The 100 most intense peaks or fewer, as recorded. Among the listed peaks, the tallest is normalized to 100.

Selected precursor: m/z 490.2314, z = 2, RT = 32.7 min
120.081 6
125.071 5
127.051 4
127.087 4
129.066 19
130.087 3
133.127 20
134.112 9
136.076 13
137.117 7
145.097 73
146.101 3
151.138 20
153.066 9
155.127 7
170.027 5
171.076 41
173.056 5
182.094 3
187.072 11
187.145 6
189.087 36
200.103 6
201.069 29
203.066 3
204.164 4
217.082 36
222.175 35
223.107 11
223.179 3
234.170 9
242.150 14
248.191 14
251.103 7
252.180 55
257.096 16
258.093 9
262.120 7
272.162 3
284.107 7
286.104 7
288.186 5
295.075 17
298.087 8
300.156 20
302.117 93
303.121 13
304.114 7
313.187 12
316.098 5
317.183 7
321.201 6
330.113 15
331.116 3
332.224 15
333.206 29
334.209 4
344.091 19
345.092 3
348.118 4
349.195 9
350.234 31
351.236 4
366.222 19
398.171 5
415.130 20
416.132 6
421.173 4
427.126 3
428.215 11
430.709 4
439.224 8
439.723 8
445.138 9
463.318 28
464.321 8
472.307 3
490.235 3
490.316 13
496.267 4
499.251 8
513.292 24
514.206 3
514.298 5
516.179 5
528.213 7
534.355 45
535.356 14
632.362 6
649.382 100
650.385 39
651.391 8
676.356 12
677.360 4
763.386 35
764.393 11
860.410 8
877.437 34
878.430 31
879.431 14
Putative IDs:
1. TDSYFNPK(+8.01) [0.90]
Mass error: -5.7 ppm; Matched intensity: 22%; Bond coverage: 6 of 7; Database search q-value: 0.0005; From protein: tRNA (guanine(27)-N(2))-dimethyltransferase (TRMT1L, Q7Z2T5); Organism: Homo sapiens; Residues the ladder does not order: T1-D2
Peak identities: F immonium = 120.081; Y immonium = 136.076; y1-H2O = 137.117; y1 = 155.127; a2 = 189.087; b2 = 217.082; y2-H2O = 234.170; y2 = 252.180; b3-H2O = 286.104; b3 = 304.114; y3-NH3 = 349.195; y3 = 366.222; int. SYF = 398.171; y7-H2O++ = 430.709; parent++ = 490.235; y4-NH3 = 496.267; y4 = 513.292; y4 isotope = 514.298; y5 = 676.356; y5 isotope = 677.360; y6 = 763.386; y6 isotope = 764.393; y7-H2O = 860.410

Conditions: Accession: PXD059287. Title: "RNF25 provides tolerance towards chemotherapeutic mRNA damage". Source species: Homo sapiens. Sample conditions: strain: HAP1; material: cells; dose: 5 µM; time: 4 hours; extract: diGly (ubiquitin remnant) peptide enrichment. Peptides were generated by digestion with trypsin. For these measurements the instrument was Q Exactive Plus and fragmentation was done by HCD.